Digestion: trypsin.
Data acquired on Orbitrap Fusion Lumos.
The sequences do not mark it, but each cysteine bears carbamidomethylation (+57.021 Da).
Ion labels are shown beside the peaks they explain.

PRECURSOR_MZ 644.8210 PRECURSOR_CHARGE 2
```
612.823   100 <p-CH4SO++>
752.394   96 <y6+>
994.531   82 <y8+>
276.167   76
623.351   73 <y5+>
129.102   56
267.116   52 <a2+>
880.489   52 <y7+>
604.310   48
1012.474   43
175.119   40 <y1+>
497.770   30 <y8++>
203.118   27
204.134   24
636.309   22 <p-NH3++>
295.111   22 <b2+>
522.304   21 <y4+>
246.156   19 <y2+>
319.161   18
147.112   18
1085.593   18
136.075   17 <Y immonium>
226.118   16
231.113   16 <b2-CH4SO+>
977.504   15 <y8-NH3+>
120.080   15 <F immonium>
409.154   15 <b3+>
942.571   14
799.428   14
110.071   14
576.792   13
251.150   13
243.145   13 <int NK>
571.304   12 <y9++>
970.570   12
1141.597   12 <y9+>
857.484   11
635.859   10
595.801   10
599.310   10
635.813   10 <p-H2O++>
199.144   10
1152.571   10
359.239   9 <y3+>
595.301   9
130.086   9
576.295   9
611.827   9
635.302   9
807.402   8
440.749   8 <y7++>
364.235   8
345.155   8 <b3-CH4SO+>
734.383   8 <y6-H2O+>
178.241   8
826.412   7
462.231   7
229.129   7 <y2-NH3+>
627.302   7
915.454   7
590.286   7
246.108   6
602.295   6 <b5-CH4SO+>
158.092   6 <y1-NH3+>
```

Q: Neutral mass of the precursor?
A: The expression (m/z − 1.00728) × 2 evaluates to 1287.627 Da.

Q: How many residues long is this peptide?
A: The peptide is 10 residues long.

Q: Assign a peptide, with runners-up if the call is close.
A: M[+15.9949]FNKETYIAR, 99%

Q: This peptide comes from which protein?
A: Xaa-Pro aminopeptidase (PIOMA14_I_0213, A0A0S3UGU5), residues 5 to 14 (shared; other genes: 13).